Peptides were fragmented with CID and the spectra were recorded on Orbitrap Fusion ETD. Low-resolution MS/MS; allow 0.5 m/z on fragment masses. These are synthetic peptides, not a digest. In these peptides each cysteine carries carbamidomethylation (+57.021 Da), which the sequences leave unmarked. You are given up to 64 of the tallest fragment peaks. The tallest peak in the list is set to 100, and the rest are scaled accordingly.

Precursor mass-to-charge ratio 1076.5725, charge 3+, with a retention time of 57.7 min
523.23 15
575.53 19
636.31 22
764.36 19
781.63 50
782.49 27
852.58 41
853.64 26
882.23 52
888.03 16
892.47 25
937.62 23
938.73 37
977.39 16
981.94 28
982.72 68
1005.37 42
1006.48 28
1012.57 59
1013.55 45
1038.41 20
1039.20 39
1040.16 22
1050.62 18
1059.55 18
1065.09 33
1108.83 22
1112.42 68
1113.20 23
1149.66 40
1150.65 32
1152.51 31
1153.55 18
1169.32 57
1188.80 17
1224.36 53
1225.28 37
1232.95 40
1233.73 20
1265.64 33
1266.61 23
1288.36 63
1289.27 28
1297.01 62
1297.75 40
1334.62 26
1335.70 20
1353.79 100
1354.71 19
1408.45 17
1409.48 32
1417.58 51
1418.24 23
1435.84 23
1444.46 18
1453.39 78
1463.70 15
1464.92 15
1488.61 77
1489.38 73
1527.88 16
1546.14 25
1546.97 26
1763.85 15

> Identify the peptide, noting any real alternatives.
#1 HDAAQLQQLFLSLGLEENAHCAPVLLALR - very high, 99%

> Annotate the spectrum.
b5: 523.23
y10 2+: 575.53
b6: 636.31
b7: 764.36
y7: 781.63
y7 isotope: 782.49
y8: 852.58
y16 2+: 882.23
b8: 892.47
y17 2+: 938.73
y18 2+: 981.94
b9: 1005.37
b9 isotope: 1006.48
y9: 1012.57
y9 isotope: 1013.55
y19 2+: 1038.41
b20 2+: 1108.83
y20 2+: 1112.42
y10: 1149.66
y10 isotope: 1150.65
b10: 1152.51
b10 isotope: 1153.55
b21 2+: 1188.80
b22 2+: 1224.36
y22 2+: 1232.95
b11: 1265.64
b11 isotope: 1266.61
y23 2+: 1297.01
y12 or b12-H2O: 1334.62
y25-H2O 2+: 1408.45
y25 2+: 1417.58
y13: 1463.70
y27 2+: 1488.61
y28 2+: 1546.14

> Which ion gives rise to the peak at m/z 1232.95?
The signal at m/z 1232.95 corresponds to y22 2+, namely the last 22 residues (QLFLSLGLEENAHCAPVLLALR), charge 2+.

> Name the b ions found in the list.
b5, b6, b7, b8, b9, b10, b11, b20, b21 and b22.

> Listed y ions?
y7, y8, y9, y10, y13, y16, y17, y18, y19, y20, y22, y23, y25, y27 and y28.